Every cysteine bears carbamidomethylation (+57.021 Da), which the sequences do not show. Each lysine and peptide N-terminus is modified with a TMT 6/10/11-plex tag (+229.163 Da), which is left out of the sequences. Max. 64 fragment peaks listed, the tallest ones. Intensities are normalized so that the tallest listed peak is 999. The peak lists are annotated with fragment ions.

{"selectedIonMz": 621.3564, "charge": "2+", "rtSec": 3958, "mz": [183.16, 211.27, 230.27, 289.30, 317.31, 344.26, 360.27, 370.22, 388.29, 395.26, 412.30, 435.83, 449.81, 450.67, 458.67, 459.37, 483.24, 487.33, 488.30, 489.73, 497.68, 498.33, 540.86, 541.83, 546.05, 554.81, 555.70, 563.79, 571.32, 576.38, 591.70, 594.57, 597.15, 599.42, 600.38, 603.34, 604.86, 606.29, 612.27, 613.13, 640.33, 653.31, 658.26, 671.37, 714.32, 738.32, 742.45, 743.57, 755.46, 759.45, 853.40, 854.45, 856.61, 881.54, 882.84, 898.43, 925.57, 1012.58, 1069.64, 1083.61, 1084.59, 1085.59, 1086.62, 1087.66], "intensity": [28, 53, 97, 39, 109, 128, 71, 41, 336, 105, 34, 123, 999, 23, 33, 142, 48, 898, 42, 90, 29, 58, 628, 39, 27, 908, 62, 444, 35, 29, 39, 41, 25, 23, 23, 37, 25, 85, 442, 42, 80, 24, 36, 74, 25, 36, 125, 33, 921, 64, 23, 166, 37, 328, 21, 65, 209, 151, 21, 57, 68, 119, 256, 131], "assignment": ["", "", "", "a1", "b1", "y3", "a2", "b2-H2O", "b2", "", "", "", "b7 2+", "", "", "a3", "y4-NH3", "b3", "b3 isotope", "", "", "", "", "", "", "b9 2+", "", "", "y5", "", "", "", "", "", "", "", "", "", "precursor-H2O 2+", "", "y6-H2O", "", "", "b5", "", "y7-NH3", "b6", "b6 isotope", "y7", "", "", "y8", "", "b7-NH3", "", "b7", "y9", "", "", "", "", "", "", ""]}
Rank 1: SAVPSARPLN(+0.98)
Confidence: confident
Other possibilities: none found
Modifications: deamidation on N10 | Chemical formula: C51[13C]4H93N14[15N]O17 | Error: +0.3 ppm | Bonds covered: 7 of 9 | Source protein: Acetyl-CoA synthetase (PAPYR_1269, A0ABQ8UX06) | Residues: 853-862 | Neutral mass: 1240.698 Da | Order not fixed by the main ion series: P4-S5, P8-L9

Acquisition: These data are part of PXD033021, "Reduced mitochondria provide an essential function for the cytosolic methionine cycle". The origin of the sample is Paratrimastix pyriformis. Sample conditions: material: cells; tmt channels: differential centrifugation subcellular fractions (LOPIT). enzyme=trypsin. For these measurements the instrument was Orbitrap Fusion and fragmentation was done by CID. Fragments were measured at unit resolution, so match them within 0.5 m/z.